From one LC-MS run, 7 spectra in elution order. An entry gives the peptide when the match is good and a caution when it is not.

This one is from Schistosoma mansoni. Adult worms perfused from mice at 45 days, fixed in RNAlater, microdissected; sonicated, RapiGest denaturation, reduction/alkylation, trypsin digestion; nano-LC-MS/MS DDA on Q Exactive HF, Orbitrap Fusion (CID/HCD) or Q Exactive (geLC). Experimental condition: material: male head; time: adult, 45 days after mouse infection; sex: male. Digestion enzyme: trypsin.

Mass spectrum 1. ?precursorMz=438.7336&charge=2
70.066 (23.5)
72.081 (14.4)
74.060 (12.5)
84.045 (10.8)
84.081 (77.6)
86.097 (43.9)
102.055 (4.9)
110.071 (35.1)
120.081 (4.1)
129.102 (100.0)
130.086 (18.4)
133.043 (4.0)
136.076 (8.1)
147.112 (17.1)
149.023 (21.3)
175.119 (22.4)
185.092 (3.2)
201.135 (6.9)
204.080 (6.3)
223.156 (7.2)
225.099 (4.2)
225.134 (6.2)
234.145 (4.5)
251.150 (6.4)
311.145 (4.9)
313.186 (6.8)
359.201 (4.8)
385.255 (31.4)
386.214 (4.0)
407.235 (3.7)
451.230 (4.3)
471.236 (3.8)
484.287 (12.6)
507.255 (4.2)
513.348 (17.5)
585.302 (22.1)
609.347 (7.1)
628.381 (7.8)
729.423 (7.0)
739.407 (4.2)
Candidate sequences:
- M[Oxidation]TDKPLR [99%]
Precursor error: -1.0 ppm | Matched intensity: 41% | Neutral mass: 875.453 Da
Peak labels:
70.066 (23.5) <immonium P>
72.081 (14.4) <none>
74.060 (12.5) <immonium T>
84.045 (10.8) <none>
84.081 (77.6) <immonium K-NH3>
86.097 (43.9) <immonium L/I>
102.055 (4.9) <none>
110.071 (35.1) <none>
120.081 (4.1) <none>
129.102 (100.0) <none>
130.086 (18.4) <none>
133.043 (4.0) <none>
136.076 (8.1) <none>
147.112 (17.1) <none>
149.023 (21.3) <none>
175.119 (22.4) <y1>
185.092 (3.2) <b2-CH4SO>
201.135 (6.9) <none>
204.080 (6.3) <none>
223.156 (7.2) <none>
225.099 (4.2) <none>
225.134 (6.2) <none>
234.145 (4.5) <none>
251.150 (6.4) <none>
311.145 (4.9) <none>
313.186 (6.8) <none>
359.201 (4.8) <none>
385.255 (31.4) <y3>
386.214 (4.0) <none>
407.235 (3.7) <none>
451.230 (4.3) <none>
471.236 (3.8) <none>
484.287 (12.6) <none>
507.255 (4.2) <none>
513.348 (17.5) <y4>
585.302 (22.1) <none>
609.347 (7.1) <none>
628.381 (7.8) <y5>
729.423 (7.0) <y6>
739.407 (4.2) <none>

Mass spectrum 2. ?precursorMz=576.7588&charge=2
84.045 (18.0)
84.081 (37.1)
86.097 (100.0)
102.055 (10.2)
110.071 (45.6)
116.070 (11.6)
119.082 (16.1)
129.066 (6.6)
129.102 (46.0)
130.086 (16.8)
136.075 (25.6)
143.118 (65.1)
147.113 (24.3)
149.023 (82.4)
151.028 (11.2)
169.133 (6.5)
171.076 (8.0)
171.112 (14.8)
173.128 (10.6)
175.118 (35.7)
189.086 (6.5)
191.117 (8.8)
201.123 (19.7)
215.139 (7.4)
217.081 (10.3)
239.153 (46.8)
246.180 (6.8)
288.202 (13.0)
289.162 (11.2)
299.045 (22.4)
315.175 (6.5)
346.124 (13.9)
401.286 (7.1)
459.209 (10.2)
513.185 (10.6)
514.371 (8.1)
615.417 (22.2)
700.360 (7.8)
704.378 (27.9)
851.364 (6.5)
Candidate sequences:
- [Gln->pyro-Glu]-QQVTSYC[Carbamidomethyl]QR [50%]
Neutral mass: 1151.503 Da
Peak labels:
84.045 (18.0) <a1>
84.081 (37.1) <none>
86.097 (100.0) <none>
102.055 (10.2) <none>
110.071 (45.6) <none>
116.070 (11.6) <none>
119.082 (16.1) <none>
129.066 (6.6) <none>
129.102 (46.0) <none>
130.086 (16.8) <none>
136.075 (25.6) <immonium Y>
143.118 (65.1) <none>
147.113 (24.3) <none>
149.023 (82.4) <none>
151.028 (11.2) <none>
169.133 (6.5) <none>
171.076 (8.0) <none>
171.112 (14.8) <none>
173.128 (10.6) <none>
175.118 (35.7) <y1>
189.086 (6.5) <none>
191.117 (8.8) <none>
201.123 (19.7) <none>
215.139 (7.4) <none>
217.081 (10.3) <none>
239.153 (46.8) <none>
246.180 (6.8) <none>
288.202 (13.0) <none>
289.162 (11.2) <none>
299.045 (22.4) <none>
315.175 (6.5) <none>
346.124 (13.9) <none>
401.286 (7.1) <none>
459.209 (10.2) <none>
513.185 (10.6) <none>
514.371 (8.1) <none>
615.417 (22.2) <none>
700.360 (7.8) <none>
704.378 (27.9) <none>
851.364 (6.5) <none>

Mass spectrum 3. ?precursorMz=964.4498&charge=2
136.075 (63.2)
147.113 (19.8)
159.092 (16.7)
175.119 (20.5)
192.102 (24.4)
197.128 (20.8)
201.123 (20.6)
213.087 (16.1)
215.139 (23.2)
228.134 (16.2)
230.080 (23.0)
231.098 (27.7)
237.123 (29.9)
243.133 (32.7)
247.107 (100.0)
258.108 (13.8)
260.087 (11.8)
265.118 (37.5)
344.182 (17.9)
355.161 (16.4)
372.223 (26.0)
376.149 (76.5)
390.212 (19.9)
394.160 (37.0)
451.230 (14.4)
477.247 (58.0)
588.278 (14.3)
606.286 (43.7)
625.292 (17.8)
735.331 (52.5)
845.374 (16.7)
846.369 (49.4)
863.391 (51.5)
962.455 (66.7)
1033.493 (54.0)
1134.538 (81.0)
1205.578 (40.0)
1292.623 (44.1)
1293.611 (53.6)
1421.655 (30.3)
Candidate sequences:
- YTELESATAVQEESGWK [99%]
Precursor error: +0.2 ppm | Matched intensity: 82% | Neutral mass: 1926.885 Da
Peak labels:
136.075 (63.2) <immonium Y>
147.113 (19.8) <y1>
159.092 (16.7) <immonium W>
175.119 (20.5) <none>
192.102 (24.4) <none>
197.128 (20.8) <none>
201.123 (20.6) <none>
213.087 (16.1) <internal-TE-H2O>
215.139 (23.2) <internal-EL-CO>
228.134 (16.2) <internal-VQ>
230.080 (23.0) <none>
231.098 (27.7) <internal-TE>
237.123 (29.9) <a2>
243.133 (32.7) <internal-EL>
247.107 (100.0) <b2-H2O>
258.108 (13.8) <internal-QE>
260.087 (11.8) <none>
265.118 (37.5) <b2>
344.182 (17.9) <internal-TEL>
355.161 (16.4) <none>
372.223 (26.0) <none>
376.149 (76.5) <b3-H2O>
390.212 (19.9) <y3>
394.160 (37.0) <b3>
451.230 (14.4) <none>
477.247 (58.0) <y4>
588.278 (14.3) <y5-H2O>
606.286 (43.7) <y5>
625.292 (17.8) <none>
735.331 (52.5) <y6>
845.374 (16.7) <y7-H2O>
846.369 (49.4) <y7-NH3>
863.391 (51.5) <y7>
962.455 (66.7) <y8>
1033.493 (54.0) <y9>
1134.538 (81.0) <y10>
1205.578 (40.0) <y11>
1292.623 (44.1) <y12>
1293.611 (53.6) <none>
1421.655 (30.3) <y13>

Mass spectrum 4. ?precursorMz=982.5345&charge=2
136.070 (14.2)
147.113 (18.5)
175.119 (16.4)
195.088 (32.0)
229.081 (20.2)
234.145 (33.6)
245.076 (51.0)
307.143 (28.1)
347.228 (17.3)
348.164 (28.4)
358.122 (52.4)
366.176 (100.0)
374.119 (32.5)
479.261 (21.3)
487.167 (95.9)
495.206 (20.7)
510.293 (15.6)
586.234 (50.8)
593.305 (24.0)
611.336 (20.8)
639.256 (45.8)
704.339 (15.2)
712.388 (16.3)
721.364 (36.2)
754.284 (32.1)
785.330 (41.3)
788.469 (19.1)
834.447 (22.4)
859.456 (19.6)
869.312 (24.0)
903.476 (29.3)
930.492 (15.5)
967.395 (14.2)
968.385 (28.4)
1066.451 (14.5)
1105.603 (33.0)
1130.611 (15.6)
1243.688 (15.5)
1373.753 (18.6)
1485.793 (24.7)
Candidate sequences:
- LDHLNQISLAFTTYLSK [90%]
Precursor error: +6.6 ppm | Matched intensity: 45% | Neutral mass: 1963.054 Da
Peak labels:
136.070 (14.2) <none>
147.113 (18.5) <y1>
175.119 (16.4) <none>
195.088 (32.0) <none>
229.081 (20.2) <none>
234.145 (33.6) <y2>
245.076 (51.0) <none>
307.143 (28.1) <none>
347.228 (17.3) <y3>
348.164 (28.4) <b3-H2O>
358.122 (52.4) <none>
366.176 (100.0) <b3>
374.119 (32.5) <none>
479.261 (21.3) <b4>
487.167 (95.9) <none>
495.206 (20.7) <none>
510.293 (15.6) <y4>
586.234 (50.8) <none>
593.305 (24.0) <b5>
611.336 (20.8) <y5>
639.256 (45.8) <none>
704.339 (15.2) <b6-NH3>
712.388 (16.3) <y6>
721.364 (36.2) <b6>
754.284 (32.1) <none>
785.330 (41.3) <none>
788.469 (19.1) <none>
834.447 (22.4) <b7>
859.456 (19.6) <y7>
869.312 (24.0) <none>
903.476 (29.3) <b8-H2O>
930.492 (15.5) <y8>
967.395 (14.2) <none>
968.385 (28.4) <none>
1066.451 (14.5) <none>
1105.603 (33.0) <b10>
1130.611 (15.6) <y10>
1243.688 (15.5) <y11>
1373.753 (18.6) <none>
1485.793 (24.7) <y13>

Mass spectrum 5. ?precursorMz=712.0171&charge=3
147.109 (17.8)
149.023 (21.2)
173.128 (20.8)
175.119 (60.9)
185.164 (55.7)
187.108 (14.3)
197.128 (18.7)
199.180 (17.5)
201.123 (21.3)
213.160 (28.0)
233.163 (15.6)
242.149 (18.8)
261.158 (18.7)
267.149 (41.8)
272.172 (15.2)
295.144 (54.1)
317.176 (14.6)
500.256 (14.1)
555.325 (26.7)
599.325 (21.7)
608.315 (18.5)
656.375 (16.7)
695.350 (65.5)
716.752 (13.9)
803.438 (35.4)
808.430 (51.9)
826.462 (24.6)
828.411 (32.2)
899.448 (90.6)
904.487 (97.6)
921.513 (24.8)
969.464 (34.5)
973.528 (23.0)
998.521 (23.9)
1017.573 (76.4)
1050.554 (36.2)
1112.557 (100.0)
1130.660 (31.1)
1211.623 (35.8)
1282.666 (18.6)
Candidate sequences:
- IVYSMEEAVNVASQMLGHR [90%]
Precursor error: -2.4 ppm | Matched intensity: 33% | Neutral mass: 2133.029 Da
Peak labels:
147.109 (17.8) <none>
149.023 (21.2) <none>
173.128 (20.8) <none>
175.119 (60.9) <y1>
185.164 (55.7) <a2>
187.108 (14.3) <none>
197.128 (18.7) <none>
199.180 (17.5) <none>
201.123 (21.3) <none>
213.160 (28.0) <b2>
233.163 (15.6) <none>
242.149 (18.8) <none>
261.158 (18.7) <none>
267.149 (41.8) <none>
272.172 (15.2) <none>
295.144 (54.1) <none>
317.176 (14.6) <none>
500.256 (14.1) <none>
555.325 (26.7) <none>
599.325 (21.7) <none>
608.315 (18.5) <none>
656.375 (16.7) <none>
695.350 (65.5) <none>
716.752 (13.9) <none>
803.438 (35.4) <none>
808.430 (51.9) <none>
826.462 (24.6) <none>
828.411 (32.2) <y7>
899.448 (90.6) <y8>
904.487 (97.6) <none>
921.513 (24.8) <none>
969.464 (34.5) <none>
973.528 (23.0) <none>
998.521 (23.9) <y9>
1017.573 (76.4) <none>
1050.554 (36.2) <none>
1112.557 (100.0) <y10>
1130.660 (31.1) <none>
1211.623 (35.8) <y11>
1282.666 (18.6) <y12>
Likely co-fragmented peptide: AGLM[Oxidation]PVSPEAIELLSNYGVR/3 at m/z 711.38, with b3 242.15, y5 608.32, y6 695.35, y7 808.43, y8 921.51, b10 969.46, y9 1050.55

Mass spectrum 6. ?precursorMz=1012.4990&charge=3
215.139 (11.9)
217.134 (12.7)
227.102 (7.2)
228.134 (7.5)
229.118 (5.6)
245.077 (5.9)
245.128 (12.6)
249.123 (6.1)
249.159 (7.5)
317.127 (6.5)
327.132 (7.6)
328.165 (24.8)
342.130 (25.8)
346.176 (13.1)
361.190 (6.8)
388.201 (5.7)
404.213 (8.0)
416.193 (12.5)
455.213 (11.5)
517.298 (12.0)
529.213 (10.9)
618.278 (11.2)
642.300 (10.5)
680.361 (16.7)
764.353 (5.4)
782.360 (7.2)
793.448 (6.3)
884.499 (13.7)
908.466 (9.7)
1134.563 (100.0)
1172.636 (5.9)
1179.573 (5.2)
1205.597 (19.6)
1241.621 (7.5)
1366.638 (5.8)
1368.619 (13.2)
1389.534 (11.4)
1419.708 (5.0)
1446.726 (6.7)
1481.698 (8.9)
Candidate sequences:
- AMNVLNNNETLGTPFTLAPEDIYLAGEK [90%]
Precursor error: -6.8 ppm | Matched intensity: 58% | Neutral mass: 3034.475 Da
Peak labels:
215.139 (11.9) <none>
217.134 (12.7) <none>
227.102 (7.2) <none>
228.134 (7.5) <none>
229.118 (5.6) <none>
245.077 (5.9) <none>
245.128 (12.6) <none>
249.123 (6.1) <none>
249.159 (7.5) <none>
317.127 (6.5) <b3>
327.132 (7.6) <none>
328.165 (24.8) <internal-TPF-H2O>
342.130 (25.8) <internal-PED>
346.176 (13.1) <internal-TPF>
361.190 (6.8) <none>
388.201 (5.7) <a4>
404.213 (8.0) <y4>
416.193 (12.5) <b4>
455.213 (11.5) <internal-PEDI>
517.298 (12.0) <y5>
529.213 (10.9) <none>
618.278 (11.2) <internal-PEDIY>
642.300 (10.5) <none>
680.361 (16.7) <y6>
764.353 (5.4) <none>
782.360 (7.2) <none>
793.448 (6.3) <y7>
884.499 (13.7) <none>
908.466 (9.7) <y8>
1134.563 (100.0) <y10>
1172.636 (5.9) <none>
1179.573 (5.2) <none>
1205.597 (19.6) <y11>
1241.621 (7.5) <none>
1366.638 (5.8) <none>
1368.619 (13.2) <none>
1389.534 (11.4) <none>
1419.708 (5.0) <none>
1446.726 (6.7) <none>
1481.698 (8.9) <none>

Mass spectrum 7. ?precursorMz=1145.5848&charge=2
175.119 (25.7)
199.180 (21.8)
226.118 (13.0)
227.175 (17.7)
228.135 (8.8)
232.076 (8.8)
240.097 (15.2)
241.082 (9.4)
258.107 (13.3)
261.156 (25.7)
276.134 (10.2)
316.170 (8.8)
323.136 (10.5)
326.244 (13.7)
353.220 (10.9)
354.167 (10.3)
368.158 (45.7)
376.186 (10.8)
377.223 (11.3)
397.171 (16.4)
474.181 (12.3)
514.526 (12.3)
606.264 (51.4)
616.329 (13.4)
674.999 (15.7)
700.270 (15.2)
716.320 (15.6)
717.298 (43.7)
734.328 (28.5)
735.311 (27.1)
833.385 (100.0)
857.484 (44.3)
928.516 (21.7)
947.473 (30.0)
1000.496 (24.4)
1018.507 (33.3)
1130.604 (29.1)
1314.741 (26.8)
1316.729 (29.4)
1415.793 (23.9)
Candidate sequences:
- SEM[Oxidation]SGNLLQALLAIVQC[Carbamidomethyl]ANNK [90%]
Precursor error: +4.1 ppm | Matched intensity: 41% | Neutral mass: 2289.155 Da
Peak labels:
175.119 (25.7) <none>
199.180 (21.8) <none>
226.118 (13.0) <none>
227.175 (17.7) <none>
228.135 (8.8) <none>
232.076 (8.8) <none>
240.097 (15.2) <none>
241.082 (9.4) <none>
258.107 (13.3) <none>
261.156 (25.7) <y2>
276.134 (10.2) <none>
316.170 (8.8) <none>
323.136 (10.5) <none>
326.244 (13.7) <none>
353.220 (10.9) <none>
354.167 (10.3) <none>
368.158 (45.7) <none>
376.186 (10.8) <none>
377.223 (11.3) <none>
397.171 (16.4) <none>
474.181 (12.3) <internal-QC[Carbamidomethyl]AN>
514.526 (12.3) <none>
606.264 (51.4) <y5>
616.329 (13.4) <none>
674.999 (15.7) <none>
700.270 (15.2) <none>
716.320 (15.6) <none>
717.298 (43.7) <b7-H2O>
734.328 (28.5) <y6>
735.311 (27.1) <b7>
833.385 (100.0) <y7>
857.484 (44.3) <none>
928.516 (21.7) <none>
947.473 (30.0) <none>
1000.496 (24.4) <y9-NH3>
1018.507 (33.3) <none>
1130.604 (29.1) <y10>
1314.741 (26.8) <y12>
1316.729 (29.4) <none>
1415.793 (23.9) <none>